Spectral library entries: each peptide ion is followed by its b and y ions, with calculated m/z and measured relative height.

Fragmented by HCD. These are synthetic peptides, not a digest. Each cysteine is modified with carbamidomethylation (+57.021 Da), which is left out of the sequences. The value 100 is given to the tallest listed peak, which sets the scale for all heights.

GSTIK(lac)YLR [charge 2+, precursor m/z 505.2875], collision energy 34
145.061 4 b2
175.119 20 y1
246.108 4 b3
288.203 10 y2
326.195 5 y4^2
359.193 1 b4
382.737 9 y5^2
433.261 2 y6^2
451.266 43 y3
651.382 100 y4
764.466 36 y5
865.514 16 y6

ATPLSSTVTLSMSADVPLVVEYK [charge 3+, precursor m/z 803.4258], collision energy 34
147.113 13 y1
173.092 16 b2
270.145 5 b3
310.176 26 y2
383.229 7 b4
424.250 16 y7^2
439.219 19 y3
470.261 4 b5
538.287 27 y4
637.356 16 y5
750.440 9 y6
757.409 6 b8
775.910 3 y14^2
847.492 100 y7
946.561 18 y8
1061.588 28 y9
1118.593 4 y21^2
1132.625 16 y10
1219.657 23 y11
1350.697 7 y12
1437.729 4 y13

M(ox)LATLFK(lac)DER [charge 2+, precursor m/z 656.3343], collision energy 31
175.119 58 y1
261.127 100 b2
304.162 35 y2
332.164 50 b3
419.188 7 y3
433.212 8 b4
440.232 4 y6^2
526.275 4 y8^2
546.296 6 b5
619.305 27 y4
766.373 44 y5
879.457 41 y6
980.505 65 y7
1051.542 72 y8
1164.626 5 y9

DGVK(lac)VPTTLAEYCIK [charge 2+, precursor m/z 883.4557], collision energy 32
147.113 11 y1
173.056 4 b2
260.197 5 y2
272.124 31 b3
385.208 12 b7^2
420.228 1 y3
448.731 18 y7^2
472.240 100 b4
492.274 9 b9^2
549.779 3 y9^2
571.309 16 b5
712.333 3 y5
769.409 2 b7
1054.578 3 b10
1183.620 3 b11

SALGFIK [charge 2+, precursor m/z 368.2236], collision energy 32
147.113 24 y1
159.076 62 b2
260.197 14 y2
272.160 5 b3
289.189 4 y5^2
329.182 4 b4
407.265 8 y3
464.287 62 y4
476.250 1 b5
577.371 100 y5
589.334 1 b6
648.408 16 y6

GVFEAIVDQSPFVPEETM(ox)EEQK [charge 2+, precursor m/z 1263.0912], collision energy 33
147.113 7 y1
304.166 14 b3
433.208 13 b4
504.245 38 b5
533.257 8 y4
617.329 29 b6
716.398 10 b7
781.340 11 y6
910.382 7 y7
1046.515 6 b10
1136.478 100 y9
1235.546 9 y10
1479.667 28 y12
1566.699 12 y13

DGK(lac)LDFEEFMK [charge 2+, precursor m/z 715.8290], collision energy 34
147.113 19 y1
173.056 7 b2
278.153 19 y2
301.145 8 b5^2
373.172 100 b3
425.222 22 y3
554.264 19 y4
683.307 11 y5
830.375 26 y6
945.402 50 y7
1058.486 59 y8

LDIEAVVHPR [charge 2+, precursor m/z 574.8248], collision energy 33
175.119 25 y1
229.118 45 b2
272.172 43 y2
304.187 2 y5^2
339.706 7 y6^2
342.202 11 b3
404.227 6 y7^2
409.231 34 y3
460.769 7 y8^2
471.245 8 b4
487.769 2 b9^2
508.299 51 y4
518.283 2 y9^2
542.282 5 b5
607.367 48 y5
641.350 4 b6
678.405 100 y6
807.447 91 y7
877.478 2 b8
920.531 27 y8
1035.558 24 y9

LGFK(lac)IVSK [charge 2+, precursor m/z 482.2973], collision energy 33
147.113 29 y1
171.113 18 b2
234.145 33 y2
333.213 29 y3
397.245 11 y6^2
425.755 3 y7^2
446.297 29 y4
518.297 21 b4
646.413 34 y5
793.482 28 y6
850.503 100 y7

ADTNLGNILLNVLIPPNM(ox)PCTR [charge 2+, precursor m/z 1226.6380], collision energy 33
175.119 11 y1
276.167 7 y2
288.119 7 b3
402.162 16 b4
515.246 43 b5
572.267 8 b6
686.310 23 b7
799.394 100 b8
912.479 43 b9
1025.563 28 b10
1139.605 20 b11
1238.674 68 b12
1351.758 16 b13